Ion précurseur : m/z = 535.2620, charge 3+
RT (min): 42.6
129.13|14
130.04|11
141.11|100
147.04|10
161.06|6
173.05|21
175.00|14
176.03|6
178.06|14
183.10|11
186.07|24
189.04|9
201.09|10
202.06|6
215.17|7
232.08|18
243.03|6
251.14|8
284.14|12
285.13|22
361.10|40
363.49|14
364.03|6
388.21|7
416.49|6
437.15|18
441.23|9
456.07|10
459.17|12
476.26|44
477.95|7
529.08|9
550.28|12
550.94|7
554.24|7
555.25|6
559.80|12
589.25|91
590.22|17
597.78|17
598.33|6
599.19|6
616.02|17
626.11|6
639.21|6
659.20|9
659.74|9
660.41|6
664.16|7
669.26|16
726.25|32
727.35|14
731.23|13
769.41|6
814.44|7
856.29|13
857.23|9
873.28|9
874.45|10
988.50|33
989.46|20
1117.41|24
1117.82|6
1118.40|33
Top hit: [Carbamidomethyl]-KTSLEDFHLDEGR (60%); else K[Carbamidomethyl]TSLEDFHLDEGR (20%)
The site of the modification is ambiguous.
Annotation (best match): 175.00 -> y1 +R; 232.08 -> y2 +G; 361.10 -> y3 +E; 476.26 -> y4 +D; 589.25 -> y5 +L; 726.25 -> y6 +H; 363.49 -> y6++; 243.03 -> y6+++; 873.28 -> y7 +F; 437.15 -> y7++; 988.50 -> y8 +D; 1117.41 -> y9 +E; 616.02 -> y10++ +L; 659.74 -> y11++ +S; 186.07 -> b1 +[Carbamidomethyl]-K; 731.23 -> b6; 856.29 -> y7-NH3; 550.28 -> y9-H2O++; 598.33 -> b5-H2O; 459.17 -> y4-NH3 or a4; 590.22 -> y5 iso1; 727.35 -> y6 iso1; 857.23 -> y7-NH3 iso1; 989.46 -> y8 iso1

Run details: Protease used: trypsin. Method used for fragmentation: HCD. Expect fragment mass errors of up to 0.5 m/z.